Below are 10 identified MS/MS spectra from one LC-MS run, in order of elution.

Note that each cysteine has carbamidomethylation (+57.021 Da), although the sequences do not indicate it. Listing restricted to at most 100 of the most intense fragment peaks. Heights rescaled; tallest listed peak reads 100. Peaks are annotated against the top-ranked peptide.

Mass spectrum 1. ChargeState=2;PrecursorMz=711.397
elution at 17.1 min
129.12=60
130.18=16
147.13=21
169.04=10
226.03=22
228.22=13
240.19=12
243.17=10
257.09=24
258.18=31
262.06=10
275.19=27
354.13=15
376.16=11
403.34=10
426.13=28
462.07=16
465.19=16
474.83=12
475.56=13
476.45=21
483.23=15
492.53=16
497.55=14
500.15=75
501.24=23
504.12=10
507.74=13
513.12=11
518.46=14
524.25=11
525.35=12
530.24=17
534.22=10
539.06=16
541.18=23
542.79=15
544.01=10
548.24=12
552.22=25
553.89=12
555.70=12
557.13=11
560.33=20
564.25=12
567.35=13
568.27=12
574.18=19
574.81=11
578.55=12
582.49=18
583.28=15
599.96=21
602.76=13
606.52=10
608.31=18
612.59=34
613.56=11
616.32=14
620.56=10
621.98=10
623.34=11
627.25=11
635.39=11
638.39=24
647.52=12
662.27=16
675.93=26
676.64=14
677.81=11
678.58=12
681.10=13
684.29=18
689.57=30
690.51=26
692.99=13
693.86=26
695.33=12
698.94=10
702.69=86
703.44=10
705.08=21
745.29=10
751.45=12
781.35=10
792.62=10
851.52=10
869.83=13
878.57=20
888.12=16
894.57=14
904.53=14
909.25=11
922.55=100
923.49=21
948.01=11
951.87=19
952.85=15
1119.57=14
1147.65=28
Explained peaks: 129.12 is y1-18, 147.13 is y1, 169.04 is b2, 226.03 is b3, 258.18 is y2-17, 275.19 is y2, 403.34 is y3, 483.23 is y4-17, 500.15 is y4, 501.24 is y4+i, 675.93 is y13^2, 702.69 is parent-18^2, 904.53 is b10-18, 922.55 is b10, 923.49 is b10+i, 1147.65 is b12
Peptide: APGVARPTATPQQK (secure)
Modified residues: none | Share of listed intensity explained: 31% | Precursor neutral mass: 1420.779 Da

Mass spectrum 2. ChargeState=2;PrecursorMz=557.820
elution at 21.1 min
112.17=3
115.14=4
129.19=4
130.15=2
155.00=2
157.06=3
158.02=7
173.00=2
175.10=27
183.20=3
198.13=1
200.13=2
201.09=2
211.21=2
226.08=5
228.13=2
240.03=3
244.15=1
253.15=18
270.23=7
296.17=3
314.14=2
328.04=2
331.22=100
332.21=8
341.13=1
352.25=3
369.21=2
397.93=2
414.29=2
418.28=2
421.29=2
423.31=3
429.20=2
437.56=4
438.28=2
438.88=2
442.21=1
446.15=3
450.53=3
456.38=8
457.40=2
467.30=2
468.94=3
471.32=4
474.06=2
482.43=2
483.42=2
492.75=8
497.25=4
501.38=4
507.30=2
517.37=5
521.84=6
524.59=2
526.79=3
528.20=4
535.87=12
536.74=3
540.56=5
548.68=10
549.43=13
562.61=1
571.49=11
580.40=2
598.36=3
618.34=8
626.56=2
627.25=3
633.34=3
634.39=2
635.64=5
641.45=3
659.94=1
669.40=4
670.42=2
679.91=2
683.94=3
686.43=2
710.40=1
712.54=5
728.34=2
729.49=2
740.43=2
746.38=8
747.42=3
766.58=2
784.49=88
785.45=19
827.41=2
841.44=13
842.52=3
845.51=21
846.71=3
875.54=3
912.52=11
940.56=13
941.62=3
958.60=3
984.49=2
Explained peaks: 175.10 is y1, 253.15 is b2-17, 270.23 is b2, 331.22 is y3, 352.25 is b3-17, 429.20 is y4-17, 497.25 is b4, 517.37 is y5, 548.68 is parent-18^2, 598.36 is b5, 618.34 is y6, 641.45 is a6, 669.40 is b6, 728.34 is y7-18, 746.38 is y7, 747.42 is y7+i, 784.49 is b7, 785.45 is b7+i, 841.44 is b8, 842.52 is b8+i, 845.51 is y8, 912.52 is a9, 940.56 is b9, 941.62 is b9+i
Peptide: LRVQTADGVR (secure)
Modified residues: none | Share of listed intensity explained: 61% | Precursor neutral mass: 1113.625 Da

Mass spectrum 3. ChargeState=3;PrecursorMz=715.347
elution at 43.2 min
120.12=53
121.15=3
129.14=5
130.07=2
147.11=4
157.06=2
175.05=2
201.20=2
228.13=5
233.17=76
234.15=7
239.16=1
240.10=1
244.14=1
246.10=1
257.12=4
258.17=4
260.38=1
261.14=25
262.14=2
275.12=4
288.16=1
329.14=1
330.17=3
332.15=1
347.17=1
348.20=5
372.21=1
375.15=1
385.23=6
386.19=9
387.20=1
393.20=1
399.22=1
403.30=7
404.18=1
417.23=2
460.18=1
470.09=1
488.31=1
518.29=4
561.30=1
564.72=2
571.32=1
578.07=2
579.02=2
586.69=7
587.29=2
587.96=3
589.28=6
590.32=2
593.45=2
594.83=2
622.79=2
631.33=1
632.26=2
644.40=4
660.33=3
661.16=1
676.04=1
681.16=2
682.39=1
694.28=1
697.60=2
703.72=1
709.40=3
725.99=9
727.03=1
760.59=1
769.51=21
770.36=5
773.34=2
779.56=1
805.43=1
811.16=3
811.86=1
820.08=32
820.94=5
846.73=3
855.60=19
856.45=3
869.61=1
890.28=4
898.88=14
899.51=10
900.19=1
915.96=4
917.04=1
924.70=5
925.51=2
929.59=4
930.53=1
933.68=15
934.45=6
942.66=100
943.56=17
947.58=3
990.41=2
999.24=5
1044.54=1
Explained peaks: 120.12 is immonium F, 147.11 is y1, 233.17 is a2, 257.12 is y2-18, 258.17 is y2-17, 261.14 is b2, 275.12 is y2, 330.17 is b3-18, 348.20 is b3, 385.23 is y3-18, 386.19 is y3-17, 387.20 is y3-17+i, 403.30 is y3, 404.18 is y3+i, 417.23 is b4-18, 518.29 is y4, 644.40 is y11^2, 660.33 is y6, 661.16 is y6+i, 725.99 is y12^2, 769.51 is y13^2 or b14-18^2, 820.08 is y14^2, 855.60 is y15^2, 898.88 is y16^2, 929.59 is y8, 930.53 is y8+i, 933.68 is y17-18^2, 942.66 is y17^2
Peptide: FLSSATSYDQDRLAADQQK (secure)
Modified residues: none | Share of listed intensity explained: 70% | Precursor neutral mass: 2143.019 Da

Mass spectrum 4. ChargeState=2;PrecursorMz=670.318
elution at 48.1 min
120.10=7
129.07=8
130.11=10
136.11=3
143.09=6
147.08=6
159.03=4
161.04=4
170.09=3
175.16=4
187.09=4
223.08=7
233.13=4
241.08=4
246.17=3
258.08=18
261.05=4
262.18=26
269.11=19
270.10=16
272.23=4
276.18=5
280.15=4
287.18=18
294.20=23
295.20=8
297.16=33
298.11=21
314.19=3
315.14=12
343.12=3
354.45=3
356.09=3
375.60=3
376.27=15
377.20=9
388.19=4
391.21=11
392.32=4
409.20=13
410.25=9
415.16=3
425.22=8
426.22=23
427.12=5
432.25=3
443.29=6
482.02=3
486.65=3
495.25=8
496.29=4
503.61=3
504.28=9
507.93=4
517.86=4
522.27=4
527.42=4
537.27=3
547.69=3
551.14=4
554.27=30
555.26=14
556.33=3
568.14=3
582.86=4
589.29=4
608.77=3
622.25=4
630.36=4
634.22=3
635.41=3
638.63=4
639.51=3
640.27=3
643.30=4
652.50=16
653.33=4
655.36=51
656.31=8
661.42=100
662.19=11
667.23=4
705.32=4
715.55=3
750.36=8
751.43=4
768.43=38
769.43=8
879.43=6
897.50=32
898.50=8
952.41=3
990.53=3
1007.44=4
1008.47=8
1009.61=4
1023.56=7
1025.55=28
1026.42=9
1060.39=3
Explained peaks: 136.11 is immonium Y, 159.03 is immonium W, 175.16 is y1, 262.18 is y2, 287.18 is a2, 297.16 is b2-18, 315.14 is b2, 391.21 is y3, 392.32 is y3+i, 415.16 is a3, 425.22 is b3-18, 426.22 is b3-17, 427.12 is b3-17+i, 443.29 is b3, 504.28 is y8-18^2, 537.27 is y4-17, 554.27 is y4, 655.36 is y5, 656.31 is y5+i, 661.42 is parent-18^2, 750.36 is y6-18, 768.43 is y6, 879.43 is y7-18, 897.50 is y7, 898.50 is y7+i, 1008.47 is y8-17, 1009.61 is y8-17+i, 1025.55 is y8, 1026.42 is y8+i
Peptide: QWQELTYESR (secure)
Modified residues: none | Share of listed intensity explained: 54% | Precursor neutral mass: 1338.621 Da

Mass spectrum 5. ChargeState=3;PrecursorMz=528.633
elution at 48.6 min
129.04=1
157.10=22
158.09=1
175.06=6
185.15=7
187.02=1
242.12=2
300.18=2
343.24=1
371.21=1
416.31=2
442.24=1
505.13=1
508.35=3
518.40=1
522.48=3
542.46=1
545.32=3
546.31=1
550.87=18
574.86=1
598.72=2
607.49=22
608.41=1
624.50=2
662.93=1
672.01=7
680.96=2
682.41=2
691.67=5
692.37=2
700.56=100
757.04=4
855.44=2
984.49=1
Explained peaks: 157.10 is a2 or y1-18, 175.06 is y1, 185.15 is b2, 522.48 is y9^2, 545.32 is y4, 550.87 is y10^2, 607.49 is y11^2, 672.01 is y12^2, 700.56 is y13^2, 757.04 is y14^2, 855.44 is y7-18
Peptide: ALGELGGLGRDELKR (secure)
Modified residues: none | Share of listed intensity explained: 83% | Precursor neutral mass: 1582.877 Da

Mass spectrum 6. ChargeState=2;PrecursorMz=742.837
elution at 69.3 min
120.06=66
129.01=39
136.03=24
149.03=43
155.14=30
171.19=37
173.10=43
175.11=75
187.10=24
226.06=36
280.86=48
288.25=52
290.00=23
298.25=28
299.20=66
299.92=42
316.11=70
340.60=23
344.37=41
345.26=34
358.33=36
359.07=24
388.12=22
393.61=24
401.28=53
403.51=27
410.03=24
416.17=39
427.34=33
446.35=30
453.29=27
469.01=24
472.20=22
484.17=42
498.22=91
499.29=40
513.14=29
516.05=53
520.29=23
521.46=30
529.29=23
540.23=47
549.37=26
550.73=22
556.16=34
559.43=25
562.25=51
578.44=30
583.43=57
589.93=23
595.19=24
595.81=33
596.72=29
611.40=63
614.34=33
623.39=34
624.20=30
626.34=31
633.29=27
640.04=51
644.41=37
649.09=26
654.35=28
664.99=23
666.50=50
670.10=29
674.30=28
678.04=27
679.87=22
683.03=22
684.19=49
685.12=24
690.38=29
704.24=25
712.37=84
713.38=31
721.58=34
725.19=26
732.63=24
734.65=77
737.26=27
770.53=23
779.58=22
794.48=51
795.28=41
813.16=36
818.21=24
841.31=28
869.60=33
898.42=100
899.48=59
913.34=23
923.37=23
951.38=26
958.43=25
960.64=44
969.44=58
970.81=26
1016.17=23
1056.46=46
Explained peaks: 120.06 is immonium F, 136.03 is immonium Y, 175.11 is y1, 316.11 is b3, 453.29 is y3, 498.22 is b5-18, 499.29 is b5-18+i, 540.23 is y4, 611.40 is y5, 626.34 is b7-18, 712.37 is y6, 713.38 is y6+i, 841.31 is y7, 898.42 is y8, 899.48 is y8+i, 951.38 is y9-18, 969.44 is y9, 1056.46 is y10
Peptide: [-17.0265]-QGFLSAGETASYDR (secure)
Modified residues: cyclisation to pyroglutamate on the N-terminus | Share of listed intensity explained: 26% | Precursor neutral mass: 1483.659 Da

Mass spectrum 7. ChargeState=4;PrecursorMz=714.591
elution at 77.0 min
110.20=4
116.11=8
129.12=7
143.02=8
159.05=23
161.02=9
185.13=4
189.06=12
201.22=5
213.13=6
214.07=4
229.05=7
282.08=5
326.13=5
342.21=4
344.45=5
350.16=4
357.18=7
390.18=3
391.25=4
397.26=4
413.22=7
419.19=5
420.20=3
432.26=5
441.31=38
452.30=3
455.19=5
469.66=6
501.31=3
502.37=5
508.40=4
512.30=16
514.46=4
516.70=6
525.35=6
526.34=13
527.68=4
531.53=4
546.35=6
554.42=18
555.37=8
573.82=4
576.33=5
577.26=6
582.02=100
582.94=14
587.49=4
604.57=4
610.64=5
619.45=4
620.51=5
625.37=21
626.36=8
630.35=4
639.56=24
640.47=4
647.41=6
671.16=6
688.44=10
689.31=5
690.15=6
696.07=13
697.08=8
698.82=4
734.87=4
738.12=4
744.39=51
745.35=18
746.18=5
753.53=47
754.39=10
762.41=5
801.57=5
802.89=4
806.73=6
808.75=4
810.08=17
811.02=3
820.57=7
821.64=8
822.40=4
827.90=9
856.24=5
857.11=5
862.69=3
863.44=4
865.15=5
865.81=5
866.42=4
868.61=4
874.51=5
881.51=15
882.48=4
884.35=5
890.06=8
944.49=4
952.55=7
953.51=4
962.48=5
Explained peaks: 110.20 is immonium H, 159.05 is immonium W, 161.02 is a2, 189.06 is b2, 390.18 is y4, 432.26 is b4, 441.31 is y8^2, 576.33 is y5, 582.02 is y11^2, 639.56 is y12^2, 647.41 is y6, 696.07 is y13^2, 744.39 is y7, 745.35 is y7+i, 753.53 is y14^2, 810.08 is y15^2, 827.90 is y23^3, 881.51 is y8, 882.48 is y8+i, 890.06 is y24^3, 962.48 is b9
Peptide: STWGKEGDTM[+15.9949]QLDIDPLAHPAWTGGR (secure)
Modified residues: oxidation on M10 | Share of listed intensity explained: 47% | Precursor neutral mass: 2854.335 Da

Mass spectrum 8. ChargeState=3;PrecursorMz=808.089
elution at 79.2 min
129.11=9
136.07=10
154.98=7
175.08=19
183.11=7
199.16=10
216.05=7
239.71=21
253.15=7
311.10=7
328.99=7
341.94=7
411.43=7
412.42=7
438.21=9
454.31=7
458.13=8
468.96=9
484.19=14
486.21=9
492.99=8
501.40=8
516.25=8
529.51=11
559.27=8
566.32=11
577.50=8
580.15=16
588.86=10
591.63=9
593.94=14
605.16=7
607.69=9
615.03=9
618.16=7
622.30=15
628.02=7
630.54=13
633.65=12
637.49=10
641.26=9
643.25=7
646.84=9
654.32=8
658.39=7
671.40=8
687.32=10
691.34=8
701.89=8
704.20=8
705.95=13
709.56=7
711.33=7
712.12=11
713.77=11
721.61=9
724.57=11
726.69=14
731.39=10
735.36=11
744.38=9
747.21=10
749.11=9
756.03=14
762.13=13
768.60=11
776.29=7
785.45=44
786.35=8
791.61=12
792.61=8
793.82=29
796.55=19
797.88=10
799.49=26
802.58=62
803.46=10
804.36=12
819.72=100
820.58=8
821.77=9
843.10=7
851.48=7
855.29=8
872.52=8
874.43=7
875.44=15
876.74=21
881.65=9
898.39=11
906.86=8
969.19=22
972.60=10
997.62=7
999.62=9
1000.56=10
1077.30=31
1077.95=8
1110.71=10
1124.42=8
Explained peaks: 175.08 is y1, 253.15 is b2-17, 411.43 is y6^2, 486.21 is b4, 591.63 is y10^2, 785.45 is b7, 786.35 is b7+i, 804.36 is y6-17, 819.72 is y14^2, 874.43 is y7-18, 875.44 is y7-17, 898.39 is b8, 969.19 is y17^2, 1077.30 is y19^2
Peptide: IRSEIADISQQTGMALTEFRR (secure)
Modified residues: none | Share of listed intensity explained: 25% | Precursor neutral mass: 2421.245 Da

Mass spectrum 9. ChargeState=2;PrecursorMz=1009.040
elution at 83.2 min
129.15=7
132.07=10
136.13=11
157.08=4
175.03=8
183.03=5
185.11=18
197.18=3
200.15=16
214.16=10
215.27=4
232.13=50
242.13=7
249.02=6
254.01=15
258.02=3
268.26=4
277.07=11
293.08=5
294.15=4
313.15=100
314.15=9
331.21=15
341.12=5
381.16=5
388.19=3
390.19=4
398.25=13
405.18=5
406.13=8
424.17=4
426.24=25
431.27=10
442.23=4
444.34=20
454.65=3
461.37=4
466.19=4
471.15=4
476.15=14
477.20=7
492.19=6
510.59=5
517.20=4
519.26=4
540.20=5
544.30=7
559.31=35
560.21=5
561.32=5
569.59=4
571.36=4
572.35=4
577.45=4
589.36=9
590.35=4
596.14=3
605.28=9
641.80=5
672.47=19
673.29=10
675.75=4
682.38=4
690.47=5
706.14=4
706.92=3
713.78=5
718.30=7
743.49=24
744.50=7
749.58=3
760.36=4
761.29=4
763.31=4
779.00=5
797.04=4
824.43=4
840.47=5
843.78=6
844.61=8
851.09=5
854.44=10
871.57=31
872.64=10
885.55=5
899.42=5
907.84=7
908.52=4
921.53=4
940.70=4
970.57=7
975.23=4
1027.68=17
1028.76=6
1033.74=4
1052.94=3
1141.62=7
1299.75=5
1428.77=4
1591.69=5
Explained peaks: 136.13 is immonium Y, 175.03 is y1, 185.11 is b2, 214.16 is y2-18, 232.13 is y2, 313.15 is b3, 331.21 is y3, 398.25 is a4, 426.24 is b4, 444.34 is y4, 559.31 is y5, 560.21 is y5+i, 572.35 is b5-17, 589.36 is b5, 590.35 is b5+i, 672.47 is y6, 673.29 is y6+i, 690.47 is a6, 718.30 is b6, 743.49 is y7, 744.50 is y7+i, 854.44 is y8-17, 871.57 is y8, 872.64 is y8+i, 970.57 is y9, 1027.68 is y10, 1028.76 is y10+i, 1141.62 is y11, 1299.75 is y13, 1428.77 is y14
Peptide: IAQIYEGTNGVQALDLVGR (secure)
Modified residues: none | Share of listed intensity explained: 57% | Precursor neutral mass: 2016.065 Da

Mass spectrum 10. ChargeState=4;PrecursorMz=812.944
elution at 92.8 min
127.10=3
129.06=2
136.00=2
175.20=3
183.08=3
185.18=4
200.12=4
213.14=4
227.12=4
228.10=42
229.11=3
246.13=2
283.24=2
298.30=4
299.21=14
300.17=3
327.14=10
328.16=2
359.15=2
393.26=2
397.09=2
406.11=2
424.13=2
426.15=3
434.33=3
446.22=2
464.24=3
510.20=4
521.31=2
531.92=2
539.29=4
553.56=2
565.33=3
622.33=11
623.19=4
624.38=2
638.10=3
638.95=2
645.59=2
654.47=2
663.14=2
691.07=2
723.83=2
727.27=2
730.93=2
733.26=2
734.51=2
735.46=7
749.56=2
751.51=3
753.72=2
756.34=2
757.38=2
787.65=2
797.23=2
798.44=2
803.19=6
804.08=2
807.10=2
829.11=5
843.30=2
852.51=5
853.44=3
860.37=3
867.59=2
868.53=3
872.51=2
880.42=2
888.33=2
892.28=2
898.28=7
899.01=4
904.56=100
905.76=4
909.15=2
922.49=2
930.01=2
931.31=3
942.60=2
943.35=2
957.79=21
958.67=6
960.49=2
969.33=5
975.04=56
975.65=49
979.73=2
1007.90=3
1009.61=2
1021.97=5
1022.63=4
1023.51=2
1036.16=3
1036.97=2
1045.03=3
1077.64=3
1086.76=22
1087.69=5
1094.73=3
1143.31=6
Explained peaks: 175.20 is y1, 200.12 is a3, 228.10 is b3, 299.21 is a4, 327.14 is b4, 393.26 is y3, 464.24 is y4, 539.29 is b6, 565.33 is y5, 622.33 is y6, 623.19 is y6+i, 735.46 is y7, 852.51 is y16^2, 904.56 is y25^3, 957.79 is y18^2, 975.04 is y27^3, 1077.64 is b11, 1086.76 is y20^2, 1143.31 is y21^2
Peptide: GGLVPDPEAKLEEPLVVRPTSETVIGTAFAR (secure)
Modified residues: none | Share of listed intensity explained: 55% | Precursor neutral mass: 3247.747 Da

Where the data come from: Species listed for the study: Rhizobium sp. Leaf68 and Sphingomonas sp. Leaf257. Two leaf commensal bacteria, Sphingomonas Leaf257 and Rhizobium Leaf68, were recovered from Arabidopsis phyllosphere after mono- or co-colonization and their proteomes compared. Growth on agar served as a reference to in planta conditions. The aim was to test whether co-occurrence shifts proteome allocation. Cleavage enzyme: trypsin. MS instrument: Orbitrap Fusion | fragmentation: HCD. Fragment tolerance: 0.5 m/z.